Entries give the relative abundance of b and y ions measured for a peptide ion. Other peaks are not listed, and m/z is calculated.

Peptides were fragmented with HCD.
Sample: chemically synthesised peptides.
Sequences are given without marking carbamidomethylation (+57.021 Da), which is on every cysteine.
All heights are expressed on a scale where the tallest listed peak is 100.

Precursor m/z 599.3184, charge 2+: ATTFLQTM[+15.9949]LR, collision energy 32
pk 173.092 13 (b2);
pk 175.119 11 (y1);
pk 274.140 5 (b3);
pk 288.203 7 (y2);
pk 332.676 2 (y5++);
pk 389.218 8 (y6++);
pk 421.208 6 (b4);
pk 435.238 11 (y3);
pk 462.752 4 (y7++);
pk 534.292 3 (b5);
pk 536.286 50 (y4);
pk 664.345 96 (y5);
pk 777.429 100 (y6);
pk 924.497 44 (y7);
pk 1025.545 27 (y8)

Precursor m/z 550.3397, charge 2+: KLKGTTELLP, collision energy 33
pk 116.071 100 (y1);
pk 229.155 14 (y2);
pk 242.186 4 (b2);
pk 370.281 5 (b3);
pk 379.724 6 (b7++);
pk 436.266 20 (b8++);
pk 492.808 6 (b9++);
pk 528.350 2 (b5);
pk 629.398 2 (b6);
pk 758.441 14 (b7);
pk 871.525 53 (b8);
pk 984.609 44 (b9)

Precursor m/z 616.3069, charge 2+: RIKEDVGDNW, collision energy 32
pk 205.097 52 (y1);
pk 270.192 16 (b2);
pk 319.140 41 (y2);
pk 321.682 9 (b5++);
pk 371.216 13 (b6++);
pk 398.287 21 (b3);
pk 399.727 13 (b7++);
pk 434.167 3 (y3);
pk 457.241 89 (b8++);
pk 491.188 5 (y4);
pk 514.262 61 (b9++);
pk 527.330 19 (b4);
pk 590.257 7 (y5);
pk 642.357 97 (b5);
pk 741.425 40 (b6);
pk 798.447 34 (b7);
pk 913.474 100 (b8);
pk 962.421 2 (y8);
pk 1027.517 56 (b9)

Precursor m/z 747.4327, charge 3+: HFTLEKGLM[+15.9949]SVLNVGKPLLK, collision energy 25
pk 147.113 78 (y1);
pk 260.197 24 (y2);
pk 285.135 100 (b2);
pk 470.334 66 (y4);
pk 630.326 34 (b11++);
pk 655.450 43 (y6);
pk 686.868 27 (b12++);
pk 868.561 42 (y8);
pk 978.582 71 (y18++);
pk 981.646 77 (y9);
pk 1052.116 76 (y19++)

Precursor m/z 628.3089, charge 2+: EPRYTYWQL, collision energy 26
pk 132.102 12 (y1);
pk 260.160 32 (y2);
pk 446.240 11 (y3);
pk 498.732 17 (b7++);
pk 546.267 5 (b4);
pk 562.762 21 (b8++);
pk 647.315 9 (b5);
pk 810.378 75 (b6);
pk 996.457 100 (b7);
pk 1124.516 18 (b8)

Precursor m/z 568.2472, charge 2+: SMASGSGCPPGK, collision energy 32
pk 147.113 2 (y1);
pk 219.080 63 (b2);
pk 290.117 18 (b3);
pk 301.187 12 (y3);
pk 377.149 3 (b4);
pk 398.240 100 (y4);
pk 423.692 4 (y9++);
pk 615.292 14 (y6);
pk 702.324 17 (y7);
pk 759.345 43 (y8);
pk 846.377 49 (y9);
pk 917.415 65 (y10);
pk 932.360 3 (b10)

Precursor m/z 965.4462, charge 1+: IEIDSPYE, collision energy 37
pk 148.060 6 (y1);
pk 243.134 100 (b2);
pk 311.124 93 (y2);
pk 356.218 4 (b3);
pk 408.177 82 (y3);
pk 471.245 3 (b4);
pk 495.209 13 (y4);
pk 558.277 2 (b5);
pk 655.330 1 (b6)

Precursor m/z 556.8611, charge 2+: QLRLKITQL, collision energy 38
pk 132.102 66 (y1);
pk 242.150 63 (b2);
pk 260.160 11 (y2);
pk 376.761 9 (b6++);
pk 398.251 29 (b3);
pk 427.285 10 (b7++);
pk 474.292 9 (y4);
pk 491.314 13 (b8++);
pk 511.335 47 (b4);
pk 639.430 100 (b5);
pk 752.514 48 (b6);
pk 853.562 19 (b7);
pk 871.572 7 (y7)